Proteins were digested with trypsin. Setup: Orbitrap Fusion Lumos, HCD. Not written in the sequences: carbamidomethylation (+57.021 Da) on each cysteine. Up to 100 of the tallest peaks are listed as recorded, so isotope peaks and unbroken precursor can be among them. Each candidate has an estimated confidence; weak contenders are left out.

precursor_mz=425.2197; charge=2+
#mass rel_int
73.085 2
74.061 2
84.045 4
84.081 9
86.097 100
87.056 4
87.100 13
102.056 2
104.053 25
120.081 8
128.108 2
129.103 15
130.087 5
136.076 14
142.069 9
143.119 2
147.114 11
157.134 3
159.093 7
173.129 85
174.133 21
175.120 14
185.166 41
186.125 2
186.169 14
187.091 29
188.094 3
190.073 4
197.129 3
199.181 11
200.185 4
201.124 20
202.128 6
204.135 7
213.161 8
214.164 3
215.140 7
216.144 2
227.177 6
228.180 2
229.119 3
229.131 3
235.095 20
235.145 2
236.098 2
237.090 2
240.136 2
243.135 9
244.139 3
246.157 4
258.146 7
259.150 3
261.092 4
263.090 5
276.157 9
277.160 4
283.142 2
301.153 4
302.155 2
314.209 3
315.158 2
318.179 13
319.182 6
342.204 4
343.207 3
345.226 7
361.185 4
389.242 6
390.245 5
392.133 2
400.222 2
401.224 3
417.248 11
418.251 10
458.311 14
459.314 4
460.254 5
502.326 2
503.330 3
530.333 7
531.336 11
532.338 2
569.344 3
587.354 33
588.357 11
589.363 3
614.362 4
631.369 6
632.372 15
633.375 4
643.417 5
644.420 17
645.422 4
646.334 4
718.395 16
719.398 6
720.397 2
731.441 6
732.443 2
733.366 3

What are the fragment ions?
{"175.12": "y1", "246.16": "y2", "345.23": "y3", "458.31": "y4", "587.35": "y5", "718.40": "y6", "263.09": "b2", "392.13": "b3", "229.13": "y2-NH3", "569.34": "y5-H2O", "235.10": "a2", "342.20": "internal ELV", "84.05": "imm. E-H2O", "86.10": "imm. L/I", "102.06": "imm. E", "104.05": "imm. M", "87.10": "imm. L/I M+1", "236.10": "a2 M+1", "459.31": "y4 M+1", "588.36": "y5 M+1", "589.36": "y5 M+2", "719.40": "y6 M+1", "720.40": "y6 M+2"}

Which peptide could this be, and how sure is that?
MMELVAR - very strong

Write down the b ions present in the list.
b2 and b3.